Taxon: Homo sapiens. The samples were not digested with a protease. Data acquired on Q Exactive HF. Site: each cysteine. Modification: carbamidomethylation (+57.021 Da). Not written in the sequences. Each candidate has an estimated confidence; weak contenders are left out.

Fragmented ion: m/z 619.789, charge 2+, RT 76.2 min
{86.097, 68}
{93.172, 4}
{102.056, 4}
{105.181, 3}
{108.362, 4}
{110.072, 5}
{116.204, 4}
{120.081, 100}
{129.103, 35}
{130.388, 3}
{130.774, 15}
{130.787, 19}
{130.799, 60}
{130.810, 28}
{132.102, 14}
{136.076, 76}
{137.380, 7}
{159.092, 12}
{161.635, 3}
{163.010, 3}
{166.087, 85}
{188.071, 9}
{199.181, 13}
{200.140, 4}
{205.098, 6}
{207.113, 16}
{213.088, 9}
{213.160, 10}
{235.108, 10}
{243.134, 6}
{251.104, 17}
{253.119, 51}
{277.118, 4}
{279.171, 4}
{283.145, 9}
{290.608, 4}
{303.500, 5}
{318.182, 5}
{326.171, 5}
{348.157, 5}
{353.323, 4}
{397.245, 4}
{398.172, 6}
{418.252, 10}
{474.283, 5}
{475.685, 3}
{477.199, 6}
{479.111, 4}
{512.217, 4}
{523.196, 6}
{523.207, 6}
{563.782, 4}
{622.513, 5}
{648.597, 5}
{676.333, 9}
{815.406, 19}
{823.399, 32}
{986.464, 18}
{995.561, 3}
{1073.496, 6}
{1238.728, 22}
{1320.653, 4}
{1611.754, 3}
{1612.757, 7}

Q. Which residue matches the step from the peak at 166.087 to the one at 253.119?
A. The gap amounts to 87.032; the matching residue is serine (S) at residue mass 87.032.

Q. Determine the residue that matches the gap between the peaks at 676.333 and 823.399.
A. gap=147.066; residue=phenylalanine (F); residue mass=147.068

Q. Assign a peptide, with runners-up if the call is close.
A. AKFAEEFYSF (confident)

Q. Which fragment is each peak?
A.
y1: 166.09
y2: 253.12
b2: 200.14
b6: 676.33
b7: 823.40
b8: 986.46
b9: 1073.50
y2-H2O: 235.11
y3-H2O: 398.17
internal-YS: 251.10
internal-EF: 277.12
internal-FAE: 348.16
internal-FAEE: 477.20
immonium E: 102.06
immonium F: 120.08
immonium Y: 136.08

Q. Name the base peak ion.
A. You are looking at immonium F at m/z 120.081, which corresponds to the immonium ion of phenylalanine.

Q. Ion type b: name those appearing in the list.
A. b2, b6, b7, b8 and b9.

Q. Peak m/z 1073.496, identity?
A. m/z: 1073.496 | Ion: b9 | Description: the first 9 residues (AKFAEEFYS), charge 1+

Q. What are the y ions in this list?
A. y1 and y2.